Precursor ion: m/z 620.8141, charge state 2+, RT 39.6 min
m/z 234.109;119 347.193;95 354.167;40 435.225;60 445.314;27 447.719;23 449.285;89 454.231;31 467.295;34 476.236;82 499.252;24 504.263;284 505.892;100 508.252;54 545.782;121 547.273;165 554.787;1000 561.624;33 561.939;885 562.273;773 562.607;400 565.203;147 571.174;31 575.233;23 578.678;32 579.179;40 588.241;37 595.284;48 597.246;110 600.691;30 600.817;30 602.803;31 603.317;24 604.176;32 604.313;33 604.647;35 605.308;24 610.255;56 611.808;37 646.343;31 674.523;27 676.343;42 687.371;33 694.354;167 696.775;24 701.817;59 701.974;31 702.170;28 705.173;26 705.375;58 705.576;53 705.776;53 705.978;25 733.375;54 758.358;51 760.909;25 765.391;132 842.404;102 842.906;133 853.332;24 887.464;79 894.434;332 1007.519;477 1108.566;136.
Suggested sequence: HEQLSVAEITN
Conf.: very high, 99%
Backbone bonds with an ion: 7 of 10
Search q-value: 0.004
Order not fixed by the main ion series: H1-L4
Peaks accounted for: 234.109 (y2+); 347.193 (y3+); 447.719 (b8++); 476.236 (y4+); 504.263 (b9++); 508.252 (b4+); 545.782 (b10-H2O++); 547.273 (y5+); 554.787 (b10++); 595.284 (b5+); 611.808 (parent-H2O++); 646.343 (y6+); 676.343 (b6-H2O+); 694.354 (b6+); 733.375 (y7+); 765.391 (b7+); 894.434 (b8+); 1007.519 (b9+); 1108.566 (b10+)

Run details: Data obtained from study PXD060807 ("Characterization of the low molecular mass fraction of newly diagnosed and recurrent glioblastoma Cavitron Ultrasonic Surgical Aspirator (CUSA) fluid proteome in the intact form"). Sample species: Homo sapiens. The sample: material: CUSA fluid from 5-ALA negative periphery; clinical group: newly diagnosed glioblastoma; extract: <10 kDa filtrate, intact peptides (FASP); pooling: pooled across patients. The samples were not digested with a protease. MS used: LTQ Orbitrap Elite.